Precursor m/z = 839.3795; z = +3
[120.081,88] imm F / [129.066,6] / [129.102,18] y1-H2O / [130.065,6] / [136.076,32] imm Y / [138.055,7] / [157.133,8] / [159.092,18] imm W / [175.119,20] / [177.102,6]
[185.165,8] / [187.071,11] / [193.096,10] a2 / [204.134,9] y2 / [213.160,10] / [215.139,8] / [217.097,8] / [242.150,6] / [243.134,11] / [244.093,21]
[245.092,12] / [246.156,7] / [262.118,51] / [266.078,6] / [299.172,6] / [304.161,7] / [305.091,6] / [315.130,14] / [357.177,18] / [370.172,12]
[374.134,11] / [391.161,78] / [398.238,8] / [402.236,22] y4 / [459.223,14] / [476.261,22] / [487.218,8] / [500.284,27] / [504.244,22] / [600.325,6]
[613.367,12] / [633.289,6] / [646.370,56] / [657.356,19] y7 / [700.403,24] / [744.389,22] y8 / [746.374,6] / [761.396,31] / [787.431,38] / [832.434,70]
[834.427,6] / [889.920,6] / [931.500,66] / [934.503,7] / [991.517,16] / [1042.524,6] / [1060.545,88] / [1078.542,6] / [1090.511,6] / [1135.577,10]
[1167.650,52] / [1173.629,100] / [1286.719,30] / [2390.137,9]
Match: GYSYFALQFYGEC[+57.0215]WSGPTPTGK
Est. probability: 90%
Alternatives: n/a
Chemical formula: C118H158N26O34S | Theoretical neutral mass: 2515.1154 Da | Matched intensity: 17% | Backbone bonds with an ion: 4 of 21 | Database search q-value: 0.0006 | Protein: Uncharacterized protein (NEMVEDRAFT_v1g243529, A7S8B2) | Location: 130-151 | Protein's organism: Nematostella vectensis | Residues whose order the peaks leave open: G1-W14, G16-T18, P19-T20, G21-K22

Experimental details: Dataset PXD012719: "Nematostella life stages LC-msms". The sample comes from Nematostella vectensis. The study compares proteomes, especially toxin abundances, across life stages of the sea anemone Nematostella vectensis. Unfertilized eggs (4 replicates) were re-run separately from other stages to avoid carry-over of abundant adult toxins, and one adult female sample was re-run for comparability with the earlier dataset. The proteins underwent trypsin digestion. Mass spectrometer used: Q Exactive. Where isotope peaks gave a fragment's charge, it was converted to its singly charged m/z.